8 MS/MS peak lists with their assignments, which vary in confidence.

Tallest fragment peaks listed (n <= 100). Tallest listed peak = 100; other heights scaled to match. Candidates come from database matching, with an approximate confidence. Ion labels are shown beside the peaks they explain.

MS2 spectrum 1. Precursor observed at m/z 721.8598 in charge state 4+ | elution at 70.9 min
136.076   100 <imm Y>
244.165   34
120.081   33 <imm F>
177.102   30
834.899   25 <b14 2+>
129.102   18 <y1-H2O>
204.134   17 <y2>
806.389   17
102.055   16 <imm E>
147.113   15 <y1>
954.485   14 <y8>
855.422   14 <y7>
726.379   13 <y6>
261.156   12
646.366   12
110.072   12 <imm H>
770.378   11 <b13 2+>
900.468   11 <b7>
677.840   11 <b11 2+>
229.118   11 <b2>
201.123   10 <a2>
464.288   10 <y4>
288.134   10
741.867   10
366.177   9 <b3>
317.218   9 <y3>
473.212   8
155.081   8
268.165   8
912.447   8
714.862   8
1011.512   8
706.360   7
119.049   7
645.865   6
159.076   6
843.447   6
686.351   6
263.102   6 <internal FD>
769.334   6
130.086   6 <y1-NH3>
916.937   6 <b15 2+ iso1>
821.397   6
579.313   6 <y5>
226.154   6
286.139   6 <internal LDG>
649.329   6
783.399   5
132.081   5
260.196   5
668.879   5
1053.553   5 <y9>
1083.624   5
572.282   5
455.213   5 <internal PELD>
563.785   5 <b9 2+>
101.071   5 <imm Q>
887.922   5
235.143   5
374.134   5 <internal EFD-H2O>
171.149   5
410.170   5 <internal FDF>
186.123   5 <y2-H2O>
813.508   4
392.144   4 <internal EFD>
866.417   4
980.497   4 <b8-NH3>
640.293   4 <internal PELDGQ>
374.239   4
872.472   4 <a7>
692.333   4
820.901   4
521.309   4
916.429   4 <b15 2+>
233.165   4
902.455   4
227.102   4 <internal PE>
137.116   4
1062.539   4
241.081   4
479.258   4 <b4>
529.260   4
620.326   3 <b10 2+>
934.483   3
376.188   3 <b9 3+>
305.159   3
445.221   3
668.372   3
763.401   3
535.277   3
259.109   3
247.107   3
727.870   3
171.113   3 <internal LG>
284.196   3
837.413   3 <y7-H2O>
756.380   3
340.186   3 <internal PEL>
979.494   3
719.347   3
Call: VEHINLH(cam)PELDGQEYVVEFDFLGK [very low]; else VEHINLHPE(cam)LDGQEYVVEFDFLGK [very low]

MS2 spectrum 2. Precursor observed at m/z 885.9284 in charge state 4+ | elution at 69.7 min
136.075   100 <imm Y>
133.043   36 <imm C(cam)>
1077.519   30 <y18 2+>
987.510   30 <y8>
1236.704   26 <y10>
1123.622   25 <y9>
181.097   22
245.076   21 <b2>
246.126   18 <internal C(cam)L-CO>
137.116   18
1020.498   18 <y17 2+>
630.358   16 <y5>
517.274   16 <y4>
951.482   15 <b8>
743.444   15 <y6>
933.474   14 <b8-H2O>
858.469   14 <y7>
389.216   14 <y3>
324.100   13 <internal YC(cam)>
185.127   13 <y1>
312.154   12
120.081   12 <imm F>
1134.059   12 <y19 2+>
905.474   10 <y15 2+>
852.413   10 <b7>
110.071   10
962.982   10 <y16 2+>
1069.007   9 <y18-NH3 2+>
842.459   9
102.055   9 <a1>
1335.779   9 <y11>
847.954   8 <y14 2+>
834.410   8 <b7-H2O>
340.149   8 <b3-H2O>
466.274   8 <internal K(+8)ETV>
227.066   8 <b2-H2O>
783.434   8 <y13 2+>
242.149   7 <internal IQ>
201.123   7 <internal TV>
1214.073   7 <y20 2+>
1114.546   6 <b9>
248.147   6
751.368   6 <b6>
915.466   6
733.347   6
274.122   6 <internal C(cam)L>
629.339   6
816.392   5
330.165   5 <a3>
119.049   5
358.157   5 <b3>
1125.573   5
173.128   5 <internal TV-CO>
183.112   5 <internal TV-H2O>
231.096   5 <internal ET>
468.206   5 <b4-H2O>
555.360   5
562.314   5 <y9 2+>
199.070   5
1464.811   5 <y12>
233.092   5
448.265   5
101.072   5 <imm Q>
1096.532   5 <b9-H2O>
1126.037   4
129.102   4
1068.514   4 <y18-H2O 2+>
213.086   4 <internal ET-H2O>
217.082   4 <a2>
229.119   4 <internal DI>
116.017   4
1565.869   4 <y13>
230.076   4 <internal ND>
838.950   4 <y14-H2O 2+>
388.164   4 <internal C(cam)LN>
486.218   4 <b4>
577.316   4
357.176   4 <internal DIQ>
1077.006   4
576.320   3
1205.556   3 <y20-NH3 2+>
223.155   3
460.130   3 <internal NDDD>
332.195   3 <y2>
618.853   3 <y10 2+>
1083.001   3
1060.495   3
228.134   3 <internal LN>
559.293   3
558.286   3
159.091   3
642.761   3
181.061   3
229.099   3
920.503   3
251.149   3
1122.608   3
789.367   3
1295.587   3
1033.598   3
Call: EDIQK(+8)ETVYC(cam)LNDDDETEVLK(+8)EDIIQGFR(+10) [high]
PTMs: a heavy SILAC label on K5, carbamidomethylation on C10, a heavy SILAC label on K21 and a heavy SILAC label on R29
Protein: X-ray repair cross-complementing protein 5 (XRCC5, P13010)
Organism: Homo sapiens

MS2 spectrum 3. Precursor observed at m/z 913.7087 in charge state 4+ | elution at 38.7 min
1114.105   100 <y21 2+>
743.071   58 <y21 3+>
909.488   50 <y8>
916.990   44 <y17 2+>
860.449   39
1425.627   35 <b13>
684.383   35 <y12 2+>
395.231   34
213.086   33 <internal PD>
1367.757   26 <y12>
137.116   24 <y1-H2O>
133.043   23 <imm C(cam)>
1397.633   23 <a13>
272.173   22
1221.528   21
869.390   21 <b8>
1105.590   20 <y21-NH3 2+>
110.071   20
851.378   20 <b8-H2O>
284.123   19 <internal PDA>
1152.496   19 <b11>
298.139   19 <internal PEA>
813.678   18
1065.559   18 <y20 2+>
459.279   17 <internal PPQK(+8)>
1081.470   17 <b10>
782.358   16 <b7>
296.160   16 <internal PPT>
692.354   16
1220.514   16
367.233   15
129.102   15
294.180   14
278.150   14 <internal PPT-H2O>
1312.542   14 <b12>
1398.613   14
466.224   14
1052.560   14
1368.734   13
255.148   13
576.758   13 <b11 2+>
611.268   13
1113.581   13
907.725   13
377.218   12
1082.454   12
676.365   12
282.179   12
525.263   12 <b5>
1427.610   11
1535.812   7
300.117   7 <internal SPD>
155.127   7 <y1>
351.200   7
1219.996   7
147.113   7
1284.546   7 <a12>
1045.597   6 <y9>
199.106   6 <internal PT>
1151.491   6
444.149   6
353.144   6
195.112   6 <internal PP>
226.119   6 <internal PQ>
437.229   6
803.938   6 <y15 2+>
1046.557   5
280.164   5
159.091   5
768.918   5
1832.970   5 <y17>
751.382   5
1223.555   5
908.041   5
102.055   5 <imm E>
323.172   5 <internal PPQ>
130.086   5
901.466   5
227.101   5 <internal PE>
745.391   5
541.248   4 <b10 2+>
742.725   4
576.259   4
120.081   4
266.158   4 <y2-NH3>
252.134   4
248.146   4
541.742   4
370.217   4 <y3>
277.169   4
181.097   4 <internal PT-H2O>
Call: VSR(+10)GDQESPDAC(cam)LPPTVPEAPAPPQK(+8)PLNSQSQK(+8) [fairly high]
PTMs: a heavy SILAC label on R3, carbamidomethylation on C12, a heavy SILAC label on K26 and a heavy SILAC label on K34
Protein: Mediator of DNA damage checkpoint protein 1 (MDC1, Q14676)
Organism: Homo sapiens

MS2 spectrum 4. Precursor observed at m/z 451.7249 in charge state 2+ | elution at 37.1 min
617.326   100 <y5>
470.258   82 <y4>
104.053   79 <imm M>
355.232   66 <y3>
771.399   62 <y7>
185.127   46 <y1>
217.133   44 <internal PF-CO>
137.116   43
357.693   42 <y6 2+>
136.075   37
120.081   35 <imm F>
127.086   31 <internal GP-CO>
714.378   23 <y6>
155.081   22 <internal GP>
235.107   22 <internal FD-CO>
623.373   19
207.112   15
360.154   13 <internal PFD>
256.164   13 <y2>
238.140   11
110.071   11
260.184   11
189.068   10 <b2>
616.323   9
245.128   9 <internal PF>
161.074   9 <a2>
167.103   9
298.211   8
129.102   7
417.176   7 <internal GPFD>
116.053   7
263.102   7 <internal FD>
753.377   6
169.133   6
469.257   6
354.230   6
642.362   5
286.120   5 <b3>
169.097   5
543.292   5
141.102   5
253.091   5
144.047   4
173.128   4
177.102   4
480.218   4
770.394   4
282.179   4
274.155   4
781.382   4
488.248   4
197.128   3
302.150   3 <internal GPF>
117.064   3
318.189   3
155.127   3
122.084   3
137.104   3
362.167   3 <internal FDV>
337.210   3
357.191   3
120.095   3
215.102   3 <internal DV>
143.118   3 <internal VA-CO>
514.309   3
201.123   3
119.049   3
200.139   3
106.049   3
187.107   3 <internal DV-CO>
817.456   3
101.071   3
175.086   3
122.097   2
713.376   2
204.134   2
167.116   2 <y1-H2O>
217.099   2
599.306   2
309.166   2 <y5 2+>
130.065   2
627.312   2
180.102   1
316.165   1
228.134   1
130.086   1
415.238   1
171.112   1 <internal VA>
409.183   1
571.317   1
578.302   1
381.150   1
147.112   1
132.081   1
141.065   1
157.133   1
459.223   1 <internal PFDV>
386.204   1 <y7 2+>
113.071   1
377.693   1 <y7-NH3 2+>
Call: MGPFDVAR(+10) [high]
PTMs: a heavy SILAC label on R8
Protein: Replication factor C subunit 1 (RFC1, P35251)
Organism: Homo sapiens

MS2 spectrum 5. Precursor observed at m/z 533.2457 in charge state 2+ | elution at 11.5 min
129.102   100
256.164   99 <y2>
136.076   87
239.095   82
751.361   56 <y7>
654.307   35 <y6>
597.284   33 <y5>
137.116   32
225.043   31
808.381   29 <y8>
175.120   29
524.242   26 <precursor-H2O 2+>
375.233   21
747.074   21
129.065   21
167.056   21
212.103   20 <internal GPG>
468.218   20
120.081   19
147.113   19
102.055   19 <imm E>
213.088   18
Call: QEGPGPEDAR(+10) [high]
PTMs: a heavy SILAC label on R10
Protein: Zinc finger protein 512B (ZNF512B, Q96KM6)
Organism: Homo sapiens

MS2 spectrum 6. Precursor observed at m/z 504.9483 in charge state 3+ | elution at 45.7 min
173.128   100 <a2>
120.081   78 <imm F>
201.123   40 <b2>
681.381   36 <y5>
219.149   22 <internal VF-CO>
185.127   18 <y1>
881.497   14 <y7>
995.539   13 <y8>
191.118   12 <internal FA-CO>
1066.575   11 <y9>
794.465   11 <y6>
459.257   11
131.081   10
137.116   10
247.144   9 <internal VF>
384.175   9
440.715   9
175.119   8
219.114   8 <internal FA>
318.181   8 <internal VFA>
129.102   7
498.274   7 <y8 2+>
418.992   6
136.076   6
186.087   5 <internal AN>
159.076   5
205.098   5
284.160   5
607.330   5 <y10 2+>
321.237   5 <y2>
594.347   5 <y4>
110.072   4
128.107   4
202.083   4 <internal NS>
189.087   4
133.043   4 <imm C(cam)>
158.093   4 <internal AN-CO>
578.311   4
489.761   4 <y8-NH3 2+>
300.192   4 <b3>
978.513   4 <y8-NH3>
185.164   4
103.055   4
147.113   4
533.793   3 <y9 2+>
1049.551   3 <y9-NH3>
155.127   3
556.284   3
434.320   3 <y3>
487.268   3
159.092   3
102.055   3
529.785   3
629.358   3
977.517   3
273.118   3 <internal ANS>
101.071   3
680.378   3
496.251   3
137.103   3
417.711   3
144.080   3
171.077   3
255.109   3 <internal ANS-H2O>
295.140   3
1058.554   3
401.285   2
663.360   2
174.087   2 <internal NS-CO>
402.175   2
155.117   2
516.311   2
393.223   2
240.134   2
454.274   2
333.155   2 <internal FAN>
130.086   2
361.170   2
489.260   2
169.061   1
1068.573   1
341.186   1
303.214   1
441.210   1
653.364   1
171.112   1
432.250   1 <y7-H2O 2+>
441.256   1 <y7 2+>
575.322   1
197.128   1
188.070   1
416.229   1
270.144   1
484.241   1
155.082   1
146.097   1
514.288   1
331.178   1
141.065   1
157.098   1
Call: SLVFANSISC(cam)IK(+8)R(+10) [high]
PTMs: carbamidomethylation on C10, a heavy SILAC label on K12 and a heavy SILAC label on R13
Protein: ATP-dependent RNA helicase DDX24 (DDX24, Q9GZR7)
Organism: Homo sapiens

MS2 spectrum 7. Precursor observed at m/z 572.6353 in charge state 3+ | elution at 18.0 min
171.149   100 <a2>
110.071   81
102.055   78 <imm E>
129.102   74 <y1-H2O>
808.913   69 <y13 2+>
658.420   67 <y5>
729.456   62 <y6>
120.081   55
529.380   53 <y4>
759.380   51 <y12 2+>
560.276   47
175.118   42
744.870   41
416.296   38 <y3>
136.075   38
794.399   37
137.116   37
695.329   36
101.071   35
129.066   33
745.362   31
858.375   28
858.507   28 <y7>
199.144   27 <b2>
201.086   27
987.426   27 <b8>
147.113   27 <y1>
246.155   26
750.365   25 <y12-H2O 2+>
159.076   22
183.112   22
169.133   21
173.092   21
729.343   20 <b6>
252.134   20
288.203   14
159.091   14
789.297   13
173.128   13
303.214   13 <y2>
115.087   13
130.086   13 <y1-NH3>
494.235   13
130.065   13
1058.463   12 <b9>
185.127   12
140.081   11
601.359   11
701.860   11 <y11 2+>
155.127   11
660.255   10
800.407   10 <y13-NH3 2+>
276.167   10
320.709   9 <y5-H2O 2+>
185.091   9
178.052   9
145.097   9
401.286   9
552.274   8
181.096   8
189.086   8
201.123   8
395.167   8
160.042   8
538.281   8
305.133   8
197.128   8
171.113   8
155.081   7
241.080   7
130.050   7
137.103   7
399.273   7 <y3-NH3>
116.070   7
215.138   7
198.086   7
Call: VVDRD(cam)SEEAEIIRK [low]; else VVD(cam)RDSEEAEIIRK [very low]; else VVDRDSE(cam)EAEIIRK [very low]

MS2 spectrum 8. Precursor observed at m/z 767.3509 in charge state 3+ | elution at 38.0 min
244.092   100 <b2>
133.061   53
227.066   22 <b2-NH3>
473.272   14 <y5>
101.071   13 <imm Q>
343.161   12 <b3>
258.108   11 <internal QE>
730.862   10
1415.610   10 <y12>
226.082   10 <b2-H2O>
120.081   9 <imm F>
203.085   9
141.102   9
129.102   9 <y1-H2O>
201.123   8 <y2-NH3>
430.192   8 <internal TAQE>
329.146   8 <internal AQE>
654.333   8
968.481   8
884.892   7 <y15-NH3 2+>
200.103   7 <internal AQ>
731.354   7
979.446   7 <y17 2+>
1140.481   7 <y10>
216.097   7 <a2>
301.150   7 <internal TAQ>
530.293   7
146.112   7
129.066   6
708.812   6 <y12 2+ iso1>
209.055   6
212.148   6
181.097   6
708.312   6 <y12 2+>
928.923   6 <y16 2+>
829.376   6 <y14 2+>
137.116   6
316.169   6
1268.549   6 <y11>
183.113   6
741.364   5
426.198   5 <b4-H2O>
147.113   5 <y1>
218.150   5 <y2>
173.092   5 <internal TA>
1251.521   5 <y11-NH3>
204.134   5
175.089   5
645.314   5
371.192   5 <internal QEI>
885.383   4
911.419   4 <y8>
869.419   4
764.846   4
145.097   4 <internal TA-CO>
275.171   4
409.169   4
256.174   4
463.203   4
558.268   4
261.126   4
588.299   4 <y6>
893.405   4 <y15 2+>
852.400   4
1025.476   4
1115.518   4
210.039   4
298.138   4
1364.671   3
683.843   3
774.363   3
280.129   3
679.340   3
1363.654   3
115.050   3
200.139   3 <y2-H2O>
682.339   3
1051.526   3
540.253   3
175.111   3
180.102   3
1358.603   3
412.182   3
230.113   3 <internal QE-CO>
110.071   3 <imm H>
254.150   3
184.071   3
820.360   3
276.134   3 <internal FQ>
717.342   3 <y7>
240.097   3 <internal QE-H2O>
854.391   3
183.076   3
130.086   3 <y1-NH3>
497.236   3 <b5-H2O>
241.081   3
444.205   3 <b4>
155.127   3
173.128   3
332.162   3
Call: DQVTAQEIFQDNH(cam)EDGPTAK [very low]; else DQVTAQEIFQDNHE(cam)DGPTAK [very low]; else DQVTAQEIFQDNHED(cam)GPTAK [very low]

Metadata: The sample was obtained from Homo sapiens. Sample details: strain: HEK293T; material: nuclear extract pull-down; extract: mononucleosome pull-down, in-gel digest; bait: H2AK119ub1 mononucleosome and unmodified H2A mononucleosome mixed. The enzyme used for digestion was trypsin. Spectra were recorded on Q Exactive using HCD fragmentation.